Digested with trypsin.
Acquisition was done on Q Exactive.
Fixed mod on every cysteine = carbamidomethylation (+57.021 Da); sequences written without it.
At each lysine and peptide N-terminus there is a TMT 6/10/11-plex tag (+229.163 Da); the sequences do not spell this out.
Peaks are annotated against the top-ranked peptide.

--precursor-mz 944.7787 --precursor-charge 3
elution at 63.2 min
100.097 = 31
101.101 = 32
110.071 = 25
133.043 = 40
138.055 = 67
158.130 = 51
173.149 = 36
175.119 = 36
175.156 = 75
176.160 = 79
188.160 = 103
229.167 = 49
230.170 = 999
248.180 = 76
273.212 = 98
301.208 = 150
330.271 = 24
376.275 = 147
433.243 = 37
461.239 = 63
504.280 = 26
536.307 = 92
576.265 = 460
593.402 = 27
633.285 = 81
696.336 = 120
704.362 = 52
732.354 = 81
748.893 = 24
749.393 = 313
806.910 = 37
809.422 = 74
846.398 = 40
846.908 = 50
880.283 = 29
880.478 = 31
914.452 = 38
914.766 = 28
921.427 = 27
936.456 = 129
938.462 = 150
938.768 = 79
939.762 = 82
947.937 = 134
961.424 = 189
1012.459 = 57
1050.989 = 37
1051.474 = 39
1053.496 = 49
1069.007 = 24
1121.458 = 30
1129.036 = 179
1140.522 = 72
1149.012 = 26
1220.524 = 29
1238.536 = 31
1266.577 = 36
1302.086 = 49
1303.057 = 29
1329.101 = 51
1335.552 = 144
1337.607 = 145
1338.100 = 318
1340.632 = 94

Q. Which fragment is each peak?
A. {"376.275": "y1 +K", "536.307": "y2 +C", "696.336": "y3 +C", "809.422": "y4 +L", "938.462": "y5 +E", "1053.496": "y6 +D", "1140.522": "y7 +S", "749.393": "y8++ +K", "806.910": "y9++ +D", "936.456": "y11++ +CV", "1050.989": "y13++ +ND", "1129.036": "y15++ +GV", "1266.577": "y17++ +CD", "301.208": "b1 +A", "461.239": "b2 +C", "576.265": "b3 +D", "633.285": "b4 +G", "732.354": "b5 +V", "846.398": "b6 +N", "961.424": "b7 +D", "1121.458": "b8 +C", "1220.524": "b9 +V", "1335.552": "b10 +D", "846.908": "b11++ +K", "947.937": "b13++ +SD", "1012.459": "b14++ +E", "1069.007": "b15++ +L", "1149.012": "b16++ +C", "273.212": "a1", "433.243": "a2", "704.362": "a5", "938.768": "p-H2O+++", "133.043": "imm. C(cam)", "230.170": "intact tag"}

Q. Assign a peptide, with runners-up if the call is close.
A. ACDGVNDCVDKSDELCCK
How sure: 99%

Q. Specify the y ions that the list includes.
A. y1, y2, y3, y4, y5, y6, y7, y8, y9, y11, y13, y15 and y17.

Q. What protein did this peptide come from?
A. Complement factor I (CFI, A0A3Q1MIF4), residues 275 to 292.

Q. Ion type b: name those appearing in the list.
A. b1, b2, b3, b4, b5, b6, b7, b8, b9, b10, b11, b13, b14, b15 and b16.

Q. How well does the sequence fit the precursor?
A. Computed m/z 944.7795, giving -0.8 ppm error.